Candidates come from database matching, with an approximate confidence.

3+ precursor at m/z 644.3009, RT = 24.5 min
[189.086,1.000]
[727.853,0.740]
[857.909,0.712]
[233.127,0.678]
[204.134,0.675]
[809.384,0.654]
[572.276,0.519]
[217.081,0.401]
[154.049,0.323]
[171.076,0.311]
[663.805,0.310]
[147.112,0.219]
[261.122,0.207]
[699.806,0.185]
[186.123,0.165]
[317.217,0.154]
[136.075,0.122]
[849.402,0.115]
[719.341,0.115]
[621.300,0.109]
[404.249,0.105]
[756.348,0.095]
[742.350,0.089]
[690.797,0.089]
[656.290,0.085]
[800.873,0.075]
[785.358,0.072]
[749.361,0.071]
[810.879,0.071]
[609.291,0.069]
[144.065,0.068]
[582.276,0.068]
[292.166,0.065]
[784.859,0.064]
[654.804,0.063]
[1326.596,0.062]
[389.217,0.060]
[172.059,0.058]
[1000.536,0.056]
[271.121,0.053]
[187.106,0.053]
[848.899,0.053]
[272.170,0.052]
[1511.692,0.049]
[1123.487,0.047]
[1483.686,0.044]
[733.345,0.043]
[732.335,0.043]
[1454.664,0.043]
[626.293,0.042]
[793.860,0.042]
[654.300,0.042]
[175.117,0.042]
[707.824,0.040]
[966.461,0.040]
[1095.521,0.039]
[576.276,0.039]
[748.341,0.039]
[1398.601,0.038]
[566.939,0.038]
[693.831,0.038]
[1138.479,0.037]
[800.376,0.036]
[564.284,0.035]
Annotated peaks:
136.075  immonium Y
147.112  y1
186.123  y2-H2O
187.106  y2-NH3
189.086  a2
204.134  y2
217.081  b2
233.127  int. PY-CO
261.122  int. PY
292.166  int. YK
317.217  y3
389.217  int. PYK
404.249  y4
564.284  y5
572.276  y14+++
582.276  y10++
621.300  y6
654.804  y11-H2O++
663.805  y11++
719.341  y12-NH3++
727.853  y12++
732.335  y7-NH3
749.361  y7
800.376  y13-H2O++
800.873  y13-NH3++
809.384  y13++
848.899  y14-H2O++
849.402  y14-NH3++
857.909  y14++
1326.596  y11
Proposed peptide: SEPYKYREEQGC[Carbamidomethyl]SLGK, very high
PTMs: carbamidomethylation on C12
Elemental formula: C82H127N23O29S
Precursor mass error: -4.2 ppm
Matched intensity: 76%
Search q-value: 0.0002
Protein: Plastocyanin-like domain-containing protein (NITMOv2_3660, A0A0K2GHG0)
Order taken from the database: S1-E2, R7-E9

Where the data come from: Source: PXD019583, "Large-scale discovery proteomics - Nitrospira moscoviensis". Origin (species): Nitrospira moscoviensis. Recorded for this sample: run type: fraction series; strain: M-1; genome: NZ_CP011801.1; material: cells; medium: NOB mineral salts medium with nitrite; setting: membrane bioreactor, steady state; extract: soluble protein fraction, high pH reversed-phase fractionated; fraction: high pH fraction 3. Cleaved with trypsin. What were the spectra measured on? Q Exactive.